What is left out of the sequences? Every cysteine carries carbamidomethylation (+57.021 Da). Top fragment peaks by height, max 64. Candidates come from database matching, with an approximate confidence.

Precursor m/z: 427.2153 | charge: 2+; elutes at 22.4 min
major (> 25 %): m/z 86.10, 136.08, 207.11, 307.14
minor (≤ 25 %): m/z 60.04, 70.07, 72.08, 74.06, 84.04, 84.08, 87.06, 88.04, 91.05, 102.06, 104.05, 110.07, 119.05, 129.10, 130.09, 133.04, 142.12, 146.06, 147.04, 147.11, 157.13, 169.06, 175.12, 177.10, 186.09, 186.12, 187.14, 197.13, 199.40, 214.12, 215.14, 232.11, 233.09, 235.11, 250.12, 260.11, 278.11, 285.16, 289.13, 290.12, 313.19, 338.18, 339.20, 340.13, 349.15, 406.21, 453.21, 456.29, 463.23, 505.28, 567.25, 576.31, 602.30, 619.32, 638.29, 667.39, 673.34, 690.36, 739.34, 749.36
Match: YANVVCK, 99%
Modified residues: only the fixed ones; Molecular formula: C37H60N10O11S; Theoretical neutral mass: 852.4164 Da; Mass error: -0.4 ppm; Taxon: Schistosoma mansoni; Precursor neutral mass: 852.416 Da; Order not shown by the fragments: none
Fragment ions: {"V immonium": 72.08, "K-NH3 immonium": 84.08, "N immonium": 87.06, "y(1)-H2O": 129.10, "y(1)-NH3": 130.09, "C(cam) immonium": 133.04, "Y immonium": 136.08, "y(1)": 147.11, "int. AN": 186.09, "int. NV-CO": 186.12, "a(2)": 207.11, "int. NV": 214.12, "int. VC-CO": 232.11, "b(2)": 235.11, "int. VC": 260.11, "int. ANV": 285.16, "y(2)-H2O": 289.13, "y(2)-NH3": 290.12, "y(2)": 307.14, "int. NVV": 313.19, "b(3)": 349.15, "y(3)": 406.21, "y(4)": 505.28, "y(5)-NH3": 602.30, "y(5)": 619.32, "y(6)-NH3": 673.34, "y(6)": 690.36}

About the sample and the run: Taxonomy: Schistosoma mansoni. Sample conditions: material: esophageal fragment; time: adult, 45 days after mouse infection. The enzyme used for digestion was trypsin.